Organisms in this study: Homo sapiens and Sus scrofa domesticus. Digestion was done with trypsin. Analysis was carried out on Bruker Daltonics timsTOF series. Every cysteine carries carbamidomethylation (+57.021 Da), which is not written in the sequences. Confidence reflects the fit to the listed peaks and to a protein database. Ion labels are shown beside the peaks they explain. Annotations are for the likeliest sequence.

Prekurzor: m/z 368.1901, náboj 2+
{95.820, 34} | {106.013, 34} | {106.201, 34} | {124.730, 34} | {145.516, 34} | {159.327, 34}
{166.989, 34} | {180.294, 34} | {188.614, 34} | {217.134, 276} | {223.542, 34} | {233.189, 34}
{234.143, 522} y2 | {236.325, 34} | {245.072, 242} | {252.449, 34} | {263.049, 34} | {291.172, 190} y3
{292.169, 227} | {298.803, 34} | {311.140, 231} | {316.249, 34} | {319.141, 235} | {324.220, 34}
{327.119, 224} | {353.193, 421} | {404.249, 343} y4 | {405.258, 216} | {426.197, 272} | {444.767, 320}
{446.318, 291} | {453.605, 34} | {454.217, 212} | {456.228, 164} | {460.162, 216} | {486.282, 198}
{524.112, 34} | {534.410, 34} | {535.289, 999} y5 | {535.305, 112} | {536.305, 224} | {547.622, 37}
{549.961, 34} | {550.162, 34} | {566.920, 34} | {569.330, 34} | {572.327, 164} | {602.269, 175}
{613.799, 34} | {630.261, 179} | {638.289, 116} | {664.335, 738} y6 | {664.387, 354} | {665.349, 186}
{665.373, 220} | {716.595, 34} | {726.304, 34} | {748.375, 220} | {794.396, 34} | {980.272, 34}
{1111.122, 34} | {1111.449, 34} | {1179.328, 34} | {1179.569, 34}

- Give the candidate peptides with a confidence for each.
  AEMIGSK, probability 0.95

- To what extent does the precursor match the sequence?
  m/z (calc) = 368.1889; error = +3.2 ppm.

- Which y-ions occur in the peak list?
  y2, y3, y4, y5 and y6.

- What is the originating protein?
  IgGFc-binding protein (FCGBP, Q9Y6R7, Homo sapiens), residues 96 to 102.